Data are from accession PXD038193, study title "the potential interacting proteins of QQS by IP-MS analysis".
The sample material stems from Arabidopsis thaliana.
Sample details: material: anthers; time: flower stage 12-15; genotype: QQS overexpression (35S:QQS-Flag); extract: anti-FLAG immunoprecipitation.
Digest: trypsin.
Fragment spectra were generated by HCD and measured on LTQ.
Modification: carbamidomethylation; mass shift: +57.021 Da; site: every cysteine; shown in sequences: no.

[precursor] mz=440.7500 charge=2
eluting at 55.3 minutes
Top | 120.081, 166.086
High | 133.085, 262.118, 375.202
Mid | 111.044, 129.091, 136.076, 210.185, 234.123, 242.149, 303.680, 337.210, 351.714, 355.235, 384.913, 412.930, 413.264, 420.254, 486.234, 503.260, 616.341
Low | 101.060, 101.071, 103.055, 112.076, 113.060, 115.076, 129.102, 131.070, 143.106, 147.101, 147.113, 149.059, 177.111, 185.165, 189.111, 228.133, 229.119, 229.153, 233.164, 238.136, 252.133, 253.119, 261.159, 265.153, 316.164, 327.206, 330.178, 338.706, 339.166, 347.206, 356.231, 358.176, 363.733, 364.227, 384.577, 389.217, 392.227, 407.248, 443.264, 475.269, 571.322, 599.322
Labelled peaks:
immonium Q	101.071
immonium F	120.081
y1	166.086
internal-FL-CO	233.164
a2	234.123
internal-LQ	242.149
internal-FL	261.159
b2	262.118
y2	265.153
a3	347.206
internal-LQL	355.235
b3-NH3	358.176
b3	375.202
internal-FLQ	389.217
a4	475.269
b4-NH3	486.234
b4	503.260
b5-NH3	599.322
b5	616.341
Candidates:
1) NFLQLVF [0.95]
Modifications: none | Share of listed intensity explained: 59% | Precursor neutral mass: 879.485 Da | Order not shown by the fragments: N1-F2